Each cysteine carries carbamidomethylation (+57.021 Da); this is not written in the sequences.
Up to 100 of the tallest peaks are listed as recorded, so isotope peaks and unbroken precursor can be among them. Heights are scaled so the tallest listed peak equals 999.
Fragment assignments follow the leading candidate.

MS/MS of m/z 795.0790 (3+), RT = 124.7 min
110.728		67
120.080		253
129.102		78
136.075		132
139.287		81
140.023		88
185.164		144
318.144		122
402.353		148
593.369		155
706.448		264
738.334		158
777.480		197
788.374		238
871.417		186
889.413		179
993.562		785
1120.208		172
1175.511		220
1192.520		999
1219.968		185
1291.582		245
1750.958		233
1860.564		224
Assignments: 593.369 y5, 706.448 y6 +L, 777.480 y7 +A, 993.562 y9 +DT, 318.144 b2 +W(diox)V, 788.374 b6, 889.413 b7 +T, 1192.520 b10 +STD, 1291.582 b11 +V, 129.102 y1-H2O, 871.417 b7-H2O, 120.080 imm(F), 136.075 imm(Y)
Candidate: W(diox)VHYGLTSTDVVDTALSFVIK
Posterior probability: 40%
Precursor neutral mass: 2382.215 Da

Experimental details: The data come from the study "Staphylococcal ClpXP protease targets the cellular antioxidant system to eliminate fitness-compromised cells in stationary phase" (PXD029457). The analysed material came from Staphylococcus aureus. The peptides come from proteins digested with trypsin. The measurements were made on Orbitrap Fusion Lumos.